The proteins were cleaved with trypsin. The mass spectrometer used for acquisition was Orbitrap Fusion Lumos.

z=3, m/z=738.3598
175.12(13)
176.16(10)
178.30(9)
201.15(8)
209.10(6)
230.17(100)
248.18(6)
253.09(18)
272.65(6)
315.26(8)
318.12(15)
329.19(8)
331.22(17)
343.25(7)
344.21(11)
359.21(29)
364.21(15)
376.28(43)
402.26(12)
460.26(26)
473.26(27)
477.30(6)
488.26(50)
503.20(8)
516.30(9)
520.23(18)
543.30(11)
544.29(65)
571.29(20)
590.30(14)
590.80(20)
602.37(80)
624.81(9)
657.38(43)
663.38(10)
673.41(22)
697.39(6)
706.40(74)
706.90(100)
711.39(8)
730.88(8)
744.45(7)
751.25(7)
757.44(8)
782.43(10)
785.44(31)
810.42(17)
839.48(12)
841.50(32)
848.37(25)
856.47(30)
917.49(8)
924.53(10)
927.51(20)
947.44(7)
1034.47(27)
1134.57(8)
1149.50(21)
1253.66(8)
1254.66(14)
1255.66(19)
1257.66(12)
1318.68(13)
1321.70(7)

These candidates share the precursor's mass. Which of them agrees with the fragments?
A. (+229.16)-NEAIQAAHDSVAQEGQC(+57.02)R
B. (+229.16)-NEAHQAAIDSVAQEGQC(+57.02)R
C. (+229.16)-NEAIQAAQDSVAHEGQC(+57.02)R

A - (+229.16)-NEAIQAAHDSVAQEGQC(+57.02)R.

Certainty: high
Peak annotations:
175.12  y1 +R
520.23  y4 +GQC(+57.02)
848.37  y7 +AQE
947.44  y8 +V
1034.47  y9 +S
1149.50  y10 +D
344.21  b1 +(+229.16)-N
473.26  b2 +E
544.29  b3 +A
657.38  b4 +I
785.44  b5 +Q
856.47  b6 +A
927.51  b7 +A
590.30  b9++ +HD
318.12  y2-NH3
503.20  y4-NH3
624.81  b10-H2O++
516.30  a3
757.44  a5
230.17  whole tag
590.80  b9++ isotope
Probable co-eluting peptide: (+229.16)-EEM(+15.99)PAAPEK(+229.16) (2+, m/z 738.40): y1 376.28, b2 488.26, y3 602.37, y4 673.41, y5 744.45, y6 841.50